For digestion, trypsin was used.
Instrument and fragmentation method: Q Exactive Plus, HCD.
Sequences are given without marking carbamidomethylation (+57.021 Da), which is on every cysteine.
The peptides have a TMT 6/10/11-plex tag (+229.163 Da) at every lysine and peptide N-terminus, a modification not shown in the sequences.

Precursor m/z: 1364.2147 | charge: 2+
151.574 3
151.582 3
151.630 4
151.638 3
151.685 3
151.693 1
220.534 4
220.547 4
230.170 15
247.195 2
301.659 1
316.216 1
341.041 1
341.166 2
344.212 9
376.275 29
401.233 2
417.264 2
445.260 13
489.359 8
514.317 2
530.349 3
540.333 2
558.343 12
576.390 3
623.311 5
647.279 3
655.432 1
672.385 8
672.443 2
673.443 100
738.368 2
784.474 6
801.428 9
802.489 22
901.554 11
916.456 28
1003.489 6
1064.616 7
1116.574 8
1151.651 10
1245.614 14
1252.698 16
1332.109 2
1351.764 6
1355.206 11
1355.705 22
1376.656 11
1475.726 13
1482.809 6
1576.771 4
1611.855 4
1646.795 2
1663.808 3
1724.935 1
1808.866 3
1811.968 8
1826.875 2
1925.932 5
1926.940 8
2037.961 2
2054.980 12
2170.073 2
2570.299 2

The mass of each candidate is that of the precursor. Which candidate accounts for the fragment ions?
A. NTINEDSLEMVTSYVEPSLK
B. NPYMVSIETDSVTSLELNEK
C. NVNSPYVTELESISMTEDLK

Choose A, NTINEDSLEMVTSYVEPSLK.

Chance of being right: 0.99
Explained peaks:
* 230.170 = intact tag
* 316.216 = a1
* 344.212 = b1
* 376.275 = y1
* 417.264 = a2
* 445.260 = b2
* 489.359 = y2
* 530.349 = a3
* 540.333 = b3-H2O
* 558.343 = b3
* 576.390 = y3
* 655.432 = y4-H2O
* 672.385 = b4
* 673.443 = y4
* 784.474 = y5-H2O
* 801.428 = b5
* 802.489 = y5
* 901.554 = y6
* 916.456 = b6
* 1003.489 = b7
* 1064.616 = y7
* 1116.574 = b8
* 1151.651 = y8
* 1245.614 = b9
* 1252.698 = y9
* 1351.764 = y10
* 1355.206 = precursor-H2O 2+
* 1355.705 = precursor-NH3 2+
* 1376.656 = b10
* 1475.726 = b11
* 1482.809 = y11
* 1576.771 = b12
* 1611.855 = y12
* 1663.808 = b13
* 1724.935 = y13
* 1808.866 = b14-H2O
* 1811.968 = y14
* 1826.875 = b14
* 1925.932 = b15
* 1926.940 = b15 isotope
* 2037.961 = b16-NH3
* 2054.980 = b16
* 2170.073 = y17